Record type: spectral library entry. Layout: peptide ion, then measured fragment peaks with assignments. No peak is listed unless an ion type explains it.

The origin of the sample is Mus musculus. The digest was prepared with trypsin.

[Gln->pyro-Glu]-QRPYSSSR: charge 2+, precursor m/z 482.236
101.072 ... 86 [Imm-Q]
112.087 ... 148 [Imm-R-NH3]
136.075 ... 95 [Imm-Y]
158.092 ... 174 [y1-NH3]
175.119 ... 563 [y1]
240.143 ... 159 [a2]
245.124 ... 76 [y2-NH3]
251.113 ... 106 [b2-NH3]
268.140 ... 678 [b2]
348.164 ... 82 [b3-NH3]
348.669 ... 369 [y6 2+]
349.177 ... 116 [y3]
418.198 ... 90 [y4-H2O]
436.213 ... 218 [y4]
473.234 ... 198 [p-H2O 2+]
599.272 ... 142 [y5]
615.281 ... 130 [b5]
678.311 ... 102 [y6-H2O]
696.331 ... 999 [y6]
761.351 ... 87 [a7]
789.346 ... 135 [b7]
Reliability: 99%

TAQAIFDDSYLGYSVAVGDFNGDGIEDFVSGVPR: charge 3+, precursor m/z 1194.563
101.071 ... 103 [Imm-Q]
120.081 ... 182 [Imm-F]
136.076 ... 277 [Imm-Y]
143.117 ... 49 [LG-CO internal]
171.113 ... 71 [LG internal]
173.092 ... 59 [b2]
175.119 ... 178 [y1]
187.107 ... 47 [SV internal]
200.102 ... 61 [AQ internal]
255.144 ... 55 [y2-NH3]
258.145 ... 58 [SVA internal]
262.117 ... 46 [FN internal]
272.171 ... 999 [y2]
301.151 ... 148 [b3]
354.175 ... 51 [b4-H2O]
371.238 ... 49 [y3]
372.187 ... 298 [b4]
428.261 ... 169 [y4]
457.275 ... 53 [a5]
467.259 ... 43 [b5-H2O]
485.272 ... 151 [b5]
515.294 ... 462 [y5]
614.363 ... 115 [y6]
632.339 ... 62 [b6]
761.434 ... 162 [y7]
862.395 ... 41 [b8]
876.458 ... 146 [y8]
931.407 ... 44 [b9-H2O]
949.430 ... 45 [b9]
1005.501 ... 330 [y9]
1094.482 ... 64 [b10-H2O]
1095.473 ... 66 [b10-NH3]
1112.490 ... 62 [b10]
1118.569 ... 48 [y10]
1175.603 ... 234 [y11]
1207.553 ... 41 [b11-H2O]
1208.559 ... 41 [b11-NH3]
1225.569 ... 57 [b11]
1282.591 ... 56 [b12]
1283.597 ... 56 [b12 isotope]
1290.630 ... 57 [y12]
1291.642 ... 61 [y12 isotope]
1347.662 ... 155 [y13]
1461.684 ... 94 [y14]
1462.687 ... 100 [y14 isotope]
1608.754 ... 56 [y15]
1780.823 ... 140 [y17]
1781.814 ... 184 [y17 isotope]
Reliability: 99%

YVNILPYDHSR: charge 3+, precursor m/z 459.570
110.072 ... 90 [Imm-H]
136.076 ... 999 [Imm-Y]
175.119 ... 96 [y1]
200.139 ... 456 [NI-CO internal]
214.118 ... 110 [VN internal]
228.134 ... 277 [NI internal]
235.144 ... 518 [a2]
262.152 ... 29 [y2]
263.138 ... 91 [b2]
327.203 ... 38 [VNI internal]
341.218 ... 64 [NIL internal]
376.151 ... 22 [PYD internal]
377.182 ... 62 [b3]
378.677 ... 19 [y6-H2O 2+]
387.680 ... 316 [y6 2+]
399.210 ... 211 [y3]
444.220 ... 73 [y7 2+]
514.237 ... 84 [y4]
677.299 ... 111 [y5]
756.338 ... 28 [y6-H2O]
757.328 ... 35 [y6-NH3]
774.352 ... 705 [y6]
869.425 ... 15 [y7-H2O]
887.435 ... 167 [y7]
Reliability: 99%

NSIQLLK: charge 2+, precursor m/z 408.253
101.071 ... 282 [Imm-Q]
129.102 ... 978 [y1-H2O]
130.086 ... 549 [y1-NH3]
147.113 ... 999 [y1]
174.087 ... 319 [a2]
202.081 ... 214 [b2]
260.197 ... 511 [y2]
329.183 ... 156 [SIQ internal]
355.233 ... 224 [IQL internal]
373.280 ... 364 [y3]
483.329 ... 140 [y4-H2O]
484.313 ... 423 [y4-NH3]
501.339 ... 431 [y4]
614.422 ... 351 [y5]
701.456 ... 262 [y6]
Reliability: 98%